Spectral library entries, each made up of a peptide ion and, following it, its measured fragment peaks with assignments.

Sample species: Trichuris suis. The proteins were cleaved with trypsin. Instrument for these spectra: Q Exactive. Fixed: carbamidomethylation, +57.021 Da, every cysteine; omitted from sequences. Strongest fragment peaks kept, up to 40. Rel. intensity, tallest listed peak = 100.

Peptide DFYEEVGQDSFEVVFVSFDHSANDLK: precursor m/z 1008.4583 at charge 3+
<pre>
235.108,88.6 <a2>
259.093,26.8 <internal EE>
260.197,27.4 <y2>
263.103,81.8 <b2>
265.118,24.7 <internal YE-CO>
277.119,17.4 <internal FE>
293.113,70.5 <internal YE>
301.116,14.3 <internal GQD>
400.183,15.1 <internal VGQD>
422.156,54.9 <internal YEE>
426.165,42.1 <b3>
459.222,17.0
479.176,16.2 <internal DSFE>
555.209,28.2 <b4>
578.248,18.0
647.342,25.0 <y6>
684.249,23.2 <b5>
727.932,23.8
763.326,20.1
784.398,57.4 <y7>
874.332,17.1
899.423,19.3 <y8>
902.473,27.6
1030.522,16.6
1046.488,26.9 <y9>
1120.474,21.5
1121.514,27.4
1129.611,17.4
1133.523,100.0 <y10>
1202.615,16.4
1232.590,54.7 <y11>
1234.564,19.8
1379.660,95.8 <y12>
1389.748,20.6
1390.776,17.3
1461.711,14.3 <y13-NH3>
1478.731,60.7 <y13>
1577.791,25.9 <y14>
1706.860,17.0 <y15>
1707.810,15.4
</pre>
Confidence: secure

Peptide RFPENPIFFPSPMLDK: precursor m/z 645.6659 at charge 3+
<pre>
136.076,44.2
147.113,24.0 <y1>
157.097,11.7 <internal PS-CO>
159.091,29.8
175.087,23.2
175.119,19.5
183.149,43.1
185.093,16.7 <internal PS>
229.099,18.5 <internal PM>
233.165,11.2
262.140,10.8 <y2>
267.149,13.6
302.100,10.9
304.178,14.2 <b2>
322.662,14.5 <b5^2+>
342.183,11.9 <internal PML>
371.187,19.8 <b6^2+>
375.224,17.3 <y3>
405.221,13.5
413.185,16.2 <internal PSPM>
457.212,28.9 <internal PMLD>
526.267,12.5 <internal PSPML>
530.273,39.3 <b4>
603.318,82.3 <y5>
608.294,12.2
616.317,19.8
627.288,14.3 <b5-NH3>
641.293,15.5 <internal PSPMLD>
690.344,21.1 <y6>
707.319,11.5
708.442,12.2
769.392,12.4 <y7-H2O>
787.402,100.0 <y7>
826.458,30.1 <a7>
854.452,33.5 <b7>
892.535,24.6
934.469,31.1 <y8>
973.524,17.9 <a8>
1001.517,26.1 <b8>
1081.540,41.7 <y9>
</pre>
Confidence: secure

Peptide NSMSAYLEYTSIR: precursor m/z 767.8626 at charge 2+
<pre>
110.072,92.3
120.081,61.3
129.102,90.5
130.065,29.1
130.087,28.1
136.076,100.0 <imm(Y)>
138.055,21.8
141.102,14.9
147.113,35.0
157.134,26.1
159.091,52.7
174.087,33.3 <a2>
175.119,53.0 <y1>
183.149,23.0
185.129,31.4
201.123,16.5 <internal SI>
202.083,48.2 <b2>
218.096,17.9
229.118,21.3
244.164,20.7
246.090,22.7
284.196,15.7
315.110,16.9 <b3-H2O>
333.123,27.7 <b3>
333.178,15.8
345.160,19.7
476.284,16.7 <y4>
639.348,49.8 <y5>
694.342,15.2
748.390,24.6
869.418,19.3
881.472,68.0 <y7>
993.515,14.7
1024.496,28.3
1044.537,77.5 <y8>
1115.578,43.7 <y9>
1116.567,27.7
1192.632,14.5
1202.607,90.5 <y10>
1333.651,18.2 <y11>
</pre>
Confidence: secure

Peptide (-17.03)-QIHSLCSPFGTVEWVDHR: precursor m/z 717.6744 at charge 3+
<pre>
159.092,25.3 <imm(W)>
173.129,9.4 <internal SL-CO>
175.119,21.3 <y1>
183.150,7.7
185.165,5.8
201.124,7.1 <internal SL>
211.144,5.1
217.134,11.7
294.169,5.2 <y2-H2O>
312.178,100.0 <y2>
359.679,6.3
362.181,17.5 <b3>
385.191,5.5
412.196,5.5 <y6-H2O^2+>
427.206,11.5 <y3>
431.204,9.9 <b4-H2O>
449.214,18.6 <b4>
526.274,11.2 <y4>
544.289,16.4 <b5-H2O>
562.298,18.9 <b5>
631.321,8.0
694.340,5.9 <y5-H2O>
700.343,14.4
712.353,41.7 <y5>
722.328,23.0 <b6>
781.363,5.5 <a7>
791.350,31.5 <b7-H2O>
809.360,35.5 <b7>
823.380,8.9 <y6-H2O>
841.395,46.5 <y6>
911.470,5.6
940.462,17.6 <y7>
1041.518,8.1 <y8>
1042.504,5.5
1053.480,9.6 <b9>
1098.533,21.4 <y9>
1110.512,8.0 <b10>
1121.613,7.0
1193.532,14.4 <b11-H2O>
1245.606,5.8 <y10>
</pre>
Confidence: secure